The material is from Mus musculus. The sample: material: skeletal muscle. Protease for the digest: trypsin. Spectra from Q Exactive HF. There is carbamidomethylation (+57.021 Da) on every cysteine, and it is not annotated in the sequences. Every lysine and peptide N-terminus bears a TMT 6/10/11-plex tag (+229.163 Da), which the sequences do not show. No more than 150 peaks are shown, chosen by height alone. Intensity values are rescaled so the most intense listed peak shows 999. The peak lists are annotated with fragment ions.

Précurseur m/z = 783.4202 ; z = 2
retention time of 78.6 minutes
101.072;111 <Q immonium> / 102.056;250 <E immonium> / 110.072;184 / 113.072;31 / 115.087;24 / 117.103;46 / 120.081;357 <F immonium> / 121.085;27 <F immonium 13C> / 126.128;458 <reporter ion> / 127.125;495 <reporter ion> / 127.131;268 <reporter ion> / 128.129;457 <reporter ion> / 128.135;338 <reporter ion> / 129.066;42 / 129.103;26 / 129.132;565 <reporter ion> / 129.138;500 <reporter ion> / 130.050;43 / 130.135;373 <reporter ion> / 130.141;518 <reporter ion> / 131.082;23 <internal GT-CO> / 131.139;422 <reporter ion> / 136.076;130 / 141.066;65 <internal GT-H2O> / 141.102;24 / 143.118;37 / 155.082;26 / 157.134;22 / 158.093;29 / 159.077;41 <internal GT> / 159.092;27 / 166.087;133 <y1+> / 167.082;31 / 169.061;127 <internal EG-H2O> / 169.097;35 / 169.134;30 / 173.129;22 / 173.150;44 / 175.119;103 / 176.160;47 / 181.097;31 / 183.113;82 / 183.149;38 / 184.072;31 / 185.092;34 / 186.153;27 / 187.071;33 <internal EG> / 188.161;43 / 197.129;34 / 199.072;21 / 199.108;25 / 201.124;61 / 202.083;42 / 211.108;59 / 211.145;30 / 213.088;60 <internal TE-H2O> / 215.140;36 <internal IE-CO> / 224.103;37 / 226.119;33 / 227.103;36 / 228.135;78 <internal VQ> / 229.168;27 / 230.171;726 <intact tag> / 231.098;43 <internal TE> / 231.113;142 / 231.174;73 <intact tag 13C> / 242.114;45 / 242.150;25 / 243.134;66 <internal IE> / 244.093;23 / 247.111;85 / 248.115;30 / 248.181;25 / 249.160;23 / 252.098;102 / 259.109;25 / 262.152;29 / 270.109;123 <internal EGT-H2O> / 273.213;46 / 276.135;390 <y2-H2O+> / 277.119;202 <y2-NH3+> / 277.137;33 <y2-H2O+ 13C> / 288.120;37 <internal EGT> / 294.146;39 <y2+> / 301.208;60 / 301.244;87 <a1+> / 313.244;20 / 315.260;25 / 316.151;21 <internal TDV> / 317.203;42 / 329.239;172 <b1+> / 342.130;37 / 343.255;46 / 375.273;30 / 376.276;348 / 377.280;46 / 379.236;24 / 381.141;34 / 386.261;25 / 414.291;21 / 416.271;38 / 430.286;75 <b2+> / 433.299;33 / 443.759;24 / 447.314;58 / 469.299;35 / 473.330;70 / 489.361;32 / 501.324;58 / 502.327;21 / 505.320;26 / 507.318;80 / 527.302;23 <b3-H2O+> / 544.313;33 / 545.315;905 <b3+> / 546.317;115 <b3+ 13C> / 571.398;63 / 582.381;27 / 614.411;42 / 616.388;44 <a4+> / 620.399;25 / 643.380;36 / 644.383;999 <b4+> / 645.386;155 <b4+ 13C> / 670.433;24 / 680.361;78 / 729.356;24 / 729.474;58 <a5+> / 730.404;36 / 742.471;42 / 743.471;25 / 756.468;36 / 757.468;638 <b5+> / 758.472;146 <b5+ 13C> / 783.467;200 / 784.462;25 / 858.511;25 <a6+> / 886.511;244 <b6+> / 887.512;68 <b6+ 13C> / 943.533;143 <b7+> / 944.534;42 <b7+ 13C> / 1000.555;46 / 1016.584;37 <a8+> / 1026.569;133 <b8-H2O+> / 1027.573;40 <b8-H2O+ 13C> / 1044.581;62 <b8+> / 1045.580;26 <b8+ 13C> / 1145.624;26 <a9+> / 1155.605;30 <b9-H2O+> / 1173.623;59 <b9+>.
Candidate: VTDVIEGTEVQF
Estimated confidence: near certain, 99%
Close rivals: -
Theoretical neutral mass: 1564.8187 Da
Mass error: +4.5 ppm
Explained intensity: 73%
Cleavages seen: 11 of 11
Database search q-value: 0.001
From protein: Titin (Ttn, A2ASS6)
Taxon: Mus musculus
Precursor neutral mass: 1564.826 Da